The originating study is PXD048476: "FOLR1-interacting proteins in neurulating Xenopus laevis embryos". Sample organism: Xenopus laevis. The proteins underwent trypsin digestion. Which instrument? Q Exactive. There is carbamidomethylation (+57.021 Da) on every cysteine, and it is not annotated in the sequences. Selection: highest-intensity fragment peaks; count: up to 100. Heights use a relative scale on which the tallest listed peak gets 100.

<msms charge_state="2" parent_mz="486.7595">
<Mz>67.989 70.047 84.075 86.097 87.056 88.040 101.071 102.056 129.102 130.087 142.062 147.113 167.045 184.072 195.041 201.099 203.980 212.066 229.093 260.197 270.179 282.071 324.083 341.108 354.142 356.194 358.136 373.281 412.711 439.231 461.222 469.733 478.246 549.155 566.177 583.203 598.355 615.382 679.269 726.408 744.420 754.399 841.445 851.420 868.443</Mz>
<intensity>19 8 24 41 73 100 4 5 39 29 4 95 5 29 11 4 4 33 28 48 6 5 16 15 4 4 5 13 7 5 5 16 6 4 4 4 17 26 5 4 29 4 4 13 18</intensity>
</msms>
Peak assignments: 86.097 = immonium L/I; 87.056 = a1; 101.071 = immonium Q; 102.056 = immonium E; 129.102 = y1-H2O; 130.087 = y1-NH3; 147.113 = y1; 201.099 = a2; 212.066 = b2-NH3; 229.093 = b2; 260.197 = y2; 341.108 = b3-NH3; 356.194 = int QNI; 358.136 = b3; 373.281 = y3; 478.246 = precursor-NH3^2+; 598.355 = y5-NH3; 615.382 = y5; 726.408 = y6-H2O; 744.420 = y6; 841.445 = y7-NH3
Call: NNEQNILK
Estimated probability: 99%
Formula: C40H69N13O15; Calculated mass: 971.5036 Da; Precursor error: +0.9 ppm; Intensity explained: 62%; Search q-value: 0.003; Stretches of unproven order: Q4-N5